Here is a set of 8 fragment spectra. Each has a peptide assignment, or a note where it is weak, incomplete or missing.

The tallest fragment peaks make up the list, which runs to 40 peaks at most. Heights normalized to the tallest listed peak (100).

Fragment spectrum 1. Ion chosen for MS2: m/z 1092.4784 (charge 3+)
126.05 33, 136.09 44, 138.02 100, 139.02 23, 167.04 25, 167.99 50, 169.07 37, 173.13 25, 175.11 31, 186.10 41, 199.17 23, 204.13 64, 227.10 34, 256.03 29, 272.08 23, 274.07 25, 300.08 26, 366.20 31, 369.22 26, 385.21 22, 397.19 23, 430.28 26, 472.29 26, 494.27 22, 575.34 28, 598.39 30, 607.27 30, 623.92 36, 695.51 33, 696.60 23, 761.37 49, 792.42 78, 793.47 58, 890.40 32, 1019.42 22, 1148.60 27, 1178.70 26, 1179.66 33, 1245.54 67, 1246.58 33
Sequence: no peptide assigned
Measured neutral mass: 3274.413 Da

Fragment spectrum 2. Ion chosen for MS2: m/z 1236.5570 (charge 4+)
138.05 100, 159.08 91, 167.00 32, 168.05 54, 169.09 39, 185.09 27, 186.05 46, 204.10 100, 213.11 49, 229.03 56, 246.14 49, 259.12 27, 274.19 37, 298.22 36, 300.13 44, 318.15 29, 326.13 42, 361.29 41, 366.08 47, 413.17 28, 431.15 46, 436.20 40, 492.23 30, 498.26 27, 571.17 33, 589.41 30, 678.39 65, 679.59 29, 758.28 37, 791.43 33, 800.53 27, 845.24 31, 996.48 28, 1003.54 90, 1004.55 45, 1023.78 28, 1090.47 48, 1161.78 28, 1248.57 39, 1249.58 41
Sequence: no confident match
Measured neutral mass: 4942.199 Da

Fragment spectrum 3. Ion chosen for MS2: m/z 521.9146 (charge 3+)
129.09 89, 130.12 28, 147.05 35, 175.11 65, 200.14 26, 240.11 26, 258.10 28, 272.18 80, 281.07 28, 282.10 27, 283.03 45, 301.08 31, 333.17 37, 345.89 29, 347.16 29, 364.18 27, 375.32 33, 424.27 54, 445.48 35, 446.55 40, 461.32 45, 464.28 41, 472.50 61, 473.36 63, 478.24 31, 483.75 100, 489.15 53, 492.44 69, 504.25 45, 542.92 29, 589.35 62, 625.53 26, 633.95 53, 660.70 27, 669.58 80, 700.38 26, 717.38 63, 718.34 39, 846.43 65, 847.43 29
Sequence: KAS[+79.9663]LTHEQQQSAR
Est. probability: 95%
Mods: phosphorylation on S3
Protein match: MICOS complex subunit Mic25 (Chchd6, Q91VN4)
Measured neutral mass: 1562.722 Da
Marked peaks:
- y1, 175.11
- b2, 200.14
- y3, 333.17
- b7-H3PO4++, 375.32
- y4, 461.32
- prec-H3PO4+++, 489.15
- y8++, 492.44
- y9++, 542.92
- y5, 589.35
- y11-H3PO4++, 633.95
- b6-H2O or y6-NH3, 700.38
- y6, 717.38
- y7, 846.43

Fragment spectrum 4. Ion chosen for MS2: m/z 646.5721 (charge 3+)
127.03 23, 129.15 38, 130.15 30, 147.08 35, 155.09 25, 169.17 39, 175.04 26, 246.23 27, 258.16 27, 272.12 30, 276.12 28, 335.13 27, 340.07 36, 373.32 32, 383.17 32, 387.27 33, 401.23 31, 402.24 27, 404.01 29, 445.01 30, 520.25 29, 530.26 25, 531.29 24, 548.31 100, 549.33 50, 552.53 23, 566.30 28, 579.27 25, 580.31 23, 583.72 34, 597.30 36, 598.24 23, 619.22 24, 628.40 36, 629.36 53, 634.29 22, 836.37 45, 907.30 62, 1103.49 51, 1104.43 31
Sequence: unknown
Measured neutral mass: 1936.694 Da

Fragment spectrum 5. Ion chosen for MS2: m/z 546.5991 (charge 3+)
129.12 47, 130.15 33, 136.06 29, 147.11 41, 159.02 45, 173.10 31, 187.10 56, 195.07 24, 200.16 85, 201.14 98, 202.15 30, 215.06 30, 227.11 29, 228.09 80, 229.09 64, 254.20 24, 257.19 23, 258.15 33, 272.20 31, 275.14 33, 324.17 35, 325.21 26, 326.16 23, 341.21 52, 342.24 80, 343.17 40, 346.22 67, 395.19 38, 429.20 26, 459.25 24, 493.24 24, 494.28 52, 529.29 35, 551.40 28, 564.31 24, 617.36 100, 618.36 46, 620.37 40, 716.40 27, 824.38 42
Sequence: VS[+79.9663]PEVGSADVASIAQK
Est. probability: 55%
Runners-up: VSPEVGS[+79.9663]ADVASIAQK (prob. 40%)
The site of the modification is ambiguous.
Protein match: WASH complex subunit 2 (Washc2, Q6PGL7)
Measured neutral mass: 1636.775 Da
Marked peaks, taking the likeliest candidate:
- y1-H2O, 129.12
- y1, 147.11
- y2-H2O, 257.19
- y2, 275.14
- y3, 346.22
- b4-H3PO4 or b8-H2O++, 395.19
- y4, 459.25
- b4, 493.24
- b5-H3PO4, 494.28
- b6-H3PO4, 551.40
- y12-H2O++ or a5, 564.31
- y6, 617.36
- y6 isotope, 618.36
- y7, 716.40

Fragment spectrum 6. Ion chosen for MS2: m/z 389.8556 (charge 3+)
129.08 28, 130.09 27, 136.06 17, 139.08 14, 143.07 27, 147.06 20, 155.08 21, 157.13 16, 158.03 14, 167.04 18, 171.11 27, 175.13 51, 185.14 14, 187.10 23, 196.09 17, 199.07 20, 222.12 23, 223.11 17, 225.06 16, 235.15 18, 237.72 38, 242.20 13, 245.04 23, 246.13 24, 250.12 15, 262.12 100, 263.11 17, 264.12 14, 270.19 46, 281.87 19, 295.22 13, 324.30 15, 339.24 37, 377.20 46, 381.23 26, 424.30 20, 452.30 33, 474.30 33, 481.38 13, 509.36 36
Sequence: RLSLGS[+79.9663]PDSR
Est. probability: 85%
Runners-up: RLS[+79.9663]LGSPDSR (prob. 15%)
The site of the modification is ambiguous.
Mods: phosphorylation on S6
Protein match: Probable G-protein coupled receptor 162 (Gpr162, Q3UN16)
Measured neutral mass: 1166.545 Da
Marked peaks, taking the likeliest candidate:
- a1, 129.08
- y1-H2O, 157.13
- y1, 175.13
- y4++, 237.72
- a2, 242.20
- y2, 262.12
- b2, 270.19
- y3, 377.20
- b4-H2O, 452.30
- y4, 474.30

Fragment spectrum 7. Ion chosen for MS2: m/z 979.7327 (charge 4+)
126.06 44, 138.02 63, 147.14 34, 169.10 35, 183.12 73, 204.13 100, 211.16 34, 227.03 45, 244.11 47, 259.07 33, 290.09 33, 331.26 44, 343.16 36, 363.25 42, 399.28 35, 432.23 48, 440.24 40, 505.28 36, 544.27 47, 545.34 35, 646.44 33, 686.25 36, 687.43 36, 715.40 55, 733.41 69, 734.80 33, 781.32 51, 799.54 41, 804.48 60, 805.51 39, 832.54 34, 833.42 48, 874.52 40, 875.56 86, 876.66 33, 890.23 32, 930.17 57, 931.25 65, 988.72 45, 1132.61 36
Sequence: unassigned
Measured neutral mass: 3914.902 Da

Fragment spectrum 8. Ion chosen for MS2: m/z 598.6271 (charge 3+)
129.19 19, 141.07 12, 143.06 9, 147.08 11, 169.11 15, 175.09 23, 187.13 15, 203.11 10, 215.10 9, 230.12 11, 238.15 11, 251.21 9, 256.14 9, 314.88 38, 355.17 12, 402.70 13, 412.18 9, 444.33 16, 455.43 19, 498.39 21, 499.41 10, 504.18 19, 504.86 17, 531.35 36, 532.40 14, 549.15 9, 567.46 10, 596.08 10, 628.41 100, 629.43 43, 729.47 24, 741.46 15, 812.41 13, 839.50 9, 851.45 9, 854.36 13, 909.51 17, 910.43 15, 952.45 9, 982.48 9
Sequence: TKS[+79.9663]PAEEELTPSAVVR
Est. probability: 95%
Mods: phosphorylation on S3
Protein match: Pleckstrin homology domain-containing family A member 6 (Plekha6, Q7TQG1)
Measured neutral mass: 1792.859 Da
Marked peaks:
- y1, 175.09
- y3++, 187.13
- b2, 230.12
- y6++, 314.88
- b7++, 412.18
- y4, 444.33
- y5, 531.35
- y5 isotope, 532.40
- y6, 628.41
- y6 isotope, 629.43
- y7, 729.47
- b8, 952.45

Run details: The biological source of the sample is Mus musculus. What were the spectra measured on? Orbitrap Fusion Lumos. MS2 resolution: low (0.5 m/z tolerance).